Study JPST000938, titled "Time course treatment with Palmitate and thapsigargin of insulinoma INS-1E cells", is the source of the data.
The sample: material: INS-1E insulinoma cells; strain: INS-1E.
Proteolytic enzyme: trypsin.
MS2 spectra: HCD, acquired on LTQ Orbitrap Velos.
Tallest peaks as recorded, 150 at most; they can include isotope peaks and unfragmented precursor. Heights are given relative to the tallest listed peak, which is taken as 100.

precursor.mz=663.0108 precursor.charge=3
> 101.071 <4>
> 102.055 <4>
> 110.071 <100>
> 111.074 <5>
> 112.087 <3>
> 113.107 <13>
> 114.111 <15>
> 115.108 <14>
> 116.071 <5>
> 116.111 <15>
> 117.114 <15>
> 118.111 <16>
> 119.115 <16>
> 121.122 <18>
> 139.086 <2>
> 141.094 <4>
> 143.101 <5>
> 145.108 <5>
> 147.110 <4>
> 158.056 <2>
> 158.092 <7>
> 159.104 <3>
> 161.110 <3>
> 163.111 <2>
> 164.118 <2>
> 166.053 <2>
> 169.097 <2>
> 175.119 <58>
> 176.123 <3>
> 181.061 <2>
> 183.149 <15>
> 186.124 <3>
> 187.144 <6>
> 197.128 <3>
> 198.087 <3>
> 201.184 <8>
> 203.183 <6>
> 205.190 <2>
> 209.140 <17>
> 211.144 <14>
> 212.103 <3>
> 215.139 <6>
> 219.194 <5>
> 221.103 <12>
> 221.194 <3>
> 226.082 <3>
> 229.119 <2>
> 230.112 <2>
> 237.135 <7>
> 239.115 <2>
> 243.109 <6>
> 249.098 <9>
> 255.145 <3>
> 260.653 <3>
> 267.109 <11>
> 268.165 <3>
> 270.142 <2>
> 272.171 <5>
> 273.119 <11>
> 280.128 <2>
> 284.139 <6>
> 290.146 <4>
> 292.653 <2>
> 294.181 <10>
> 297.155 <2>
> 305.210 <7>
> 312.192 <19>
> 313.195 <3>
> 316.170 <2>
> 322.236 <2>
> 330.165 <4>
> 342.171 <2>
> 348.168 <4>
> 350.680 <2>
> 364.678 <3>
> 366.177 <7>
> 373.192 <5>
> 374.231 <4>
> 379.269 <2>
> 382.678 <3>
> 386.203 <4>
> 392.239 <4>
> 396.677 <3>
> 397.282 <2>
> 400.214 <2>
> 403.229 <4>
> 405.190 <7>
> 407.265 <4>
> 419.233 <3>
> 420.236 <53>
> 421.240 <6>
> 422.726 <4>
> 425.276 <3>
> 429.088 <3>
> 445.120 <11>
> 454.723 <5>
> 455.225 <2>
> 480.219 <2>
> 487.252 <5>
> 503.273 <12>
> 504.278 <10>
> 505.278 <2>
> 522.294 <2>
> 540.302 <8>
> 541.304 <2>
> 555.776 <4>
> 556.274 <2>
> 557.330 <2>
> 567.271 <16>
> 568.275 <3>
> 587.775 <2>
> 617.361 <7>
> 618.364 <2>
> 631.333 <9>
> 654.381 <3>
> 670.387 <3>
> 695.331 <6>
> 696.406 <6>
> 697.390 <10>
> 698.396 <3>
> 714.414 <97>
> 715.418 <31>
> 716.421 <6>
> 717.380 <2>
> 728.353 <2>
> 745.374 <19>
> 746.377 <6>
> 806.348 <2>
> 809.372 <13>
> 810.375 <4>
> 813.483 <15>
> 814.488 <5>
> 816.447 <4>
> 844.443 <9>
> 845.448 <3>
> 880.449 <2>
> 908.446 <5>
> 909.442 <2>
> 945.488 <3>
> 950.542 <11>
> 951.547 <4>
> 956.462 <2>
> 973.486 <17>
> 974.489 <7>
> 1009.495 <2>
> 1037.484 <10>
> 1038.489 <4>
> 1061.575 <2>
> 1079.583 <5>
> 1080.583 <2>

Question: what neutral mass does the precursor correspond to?
1986.011 Da; that is (m/z − 1.00728) times 3.

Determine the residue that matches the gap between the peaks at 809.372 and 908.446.
The spacing comes out at 99.074. That corresponds to valine (V), residue mass 99.068.

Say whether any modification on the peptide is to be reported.
Yes. Modification entry: an iTRAQ 8-plex tag on the N-terminus, deamidation on N1 and oxidation on M2.

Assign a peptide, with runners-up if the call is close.
[iTRAQ8plex]-N[Deamidated]M[Oxidation]QNVEHVPLTLDR (99%)

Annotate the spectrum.
101.071: imm. Q; 102.055: imm. E; 110.071: imm. H; 111.074: imm. H+i; 112.087: imm. R-17; 113.107: reporter; 114.111: reporter; 115.108: reporter; 116.111: reporter; 117.114: reporter; 118.111: reporter; 119.115: reporter; 121.122: reporter; 158.092: y1-17; 175.119: y1; 176.123: y1+i; 183.149: int. PL-28; 187.144: int. LT-28; 197.128: int. VP; 209.140: int. HV-28; 211.144: int. PL; 215.139: int. LT; 229.119: int. VE; 237.135: int. HV; 239.115: int. EH-28; 243.109: int. QN; 249.098: int. EH-18; 267.109: int. EH; 273.119: y2-17; 290.146: y2; 294.181: int. PLT-18; 305.210: tag ion; 312.192: int. PLT; 313.195: int. PLT+i; 330.165: int. TLD; 342.171: int. QNV; 348.168: int. VEH-18; 366.177: int. VEH; 386.203: y3-17; 392.239: a1; 403.229: y3; 420.236: b1; 421.240: b1+i; 425.276: int. PLTL; 480.219: int. NVEH; 487.252: y4-17; 503.273: b2-64; 540.302: y9(2+); 567.271: b2; 568.275: b2+i; 587.775: b7(2+); 617.361: y5; 618.364: y5+i; 631.333: b3-64; 695.331: b3; 696.406: y6-18; 697.390: y6-17; 698.396: y6-17+i; 714.414: y6; 715.418: y6+i; 716.421: y6+2i; 745.374: b4-64; 746.377: b4-64+i; 809.372: b4; 810.375: b4+i; 813.483: y7; 814.488: y7+i; 844.443: b5-64; 845.448: b5-64+i; 880.449: a5; 908.446: b5; 909.442: b5+i; 950.542: y8; 951.547: y8+i; 973.486: b6-64; 974.489: b6-64+i; 1009.495: a6; 1037.484: b6; 1038.489: b6+i; 1061.575: y9-18; 1079.583: y9; 1080.583: y9+i

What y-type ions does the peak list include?
y1, y2, y3, y5, y6, y7, y8 and y9.